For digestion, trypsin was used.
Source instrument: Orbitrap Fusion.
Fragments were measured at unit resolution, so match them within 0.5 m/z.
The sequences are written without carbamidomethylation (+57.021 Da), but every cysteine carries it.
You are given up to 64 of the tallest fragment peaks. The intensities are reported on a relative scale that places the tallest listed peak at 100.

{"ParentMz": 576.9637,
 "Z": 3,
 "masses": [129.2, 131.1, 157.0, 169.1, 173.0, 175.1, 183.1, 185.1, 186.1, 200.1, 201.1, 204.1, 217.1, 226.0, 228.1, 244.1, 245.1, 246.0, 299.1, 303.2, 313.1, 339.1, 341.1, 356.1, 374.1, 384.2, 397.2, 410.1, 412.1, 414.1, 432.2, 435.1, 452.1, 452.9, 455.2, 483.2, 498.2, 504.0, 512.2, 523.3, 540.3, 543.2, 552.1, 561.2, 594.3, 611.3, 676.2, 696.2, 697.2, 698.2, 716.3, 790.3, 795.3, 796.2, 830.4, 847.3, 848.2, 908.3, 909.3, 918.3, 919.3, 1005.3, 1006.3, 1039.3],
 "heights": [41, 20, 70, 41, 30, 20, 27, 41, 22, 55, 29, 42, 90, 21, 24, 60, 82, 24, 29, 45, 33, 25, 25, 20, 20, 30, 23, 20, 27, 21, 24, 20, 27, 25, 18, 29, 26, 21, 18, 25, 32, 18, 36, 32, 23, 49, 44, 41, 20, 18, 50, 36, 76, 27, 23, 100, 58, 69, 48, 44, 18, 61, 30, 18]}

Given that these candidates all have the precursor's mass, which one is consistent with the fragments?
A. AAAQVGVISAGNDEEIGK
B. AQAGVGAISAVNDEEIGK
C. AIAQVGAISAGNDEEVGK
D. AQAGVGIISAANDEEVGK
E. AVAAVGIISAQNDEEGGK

Option C. Matched b and y ion counts: 3 for A, 4 for B, 16 for C, 9 for D and 4 for E.

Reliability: 0.99
Peak labels:
- 204.1: y2+
- 303.2: y3+
- 432.2: y4+
- 561.2: y5+
- 676.2: y6+
- 790.3: y7+
- 847.3: y8+
- 918.3: y9+
- 1005.3: y10+
- 185.1: b2+
- 384.2: b4+
- 483.2: b5+
- 540.3: b6+
- 611.3: b7+
- 414.1: y4-H2O+
- 543.2: y5-H2O+
- 523.3: b6-NH3+
- 594.3: b7-NH3+
- 397.2: b9-H2O++
- 157.0: a2+
- 228.1: a3+
- 455.2: a5+
- 512.2: a6+
- 848.2: y8+ isotope
- 919.3: y9+ isotope
- 1006.3: y10+ isotope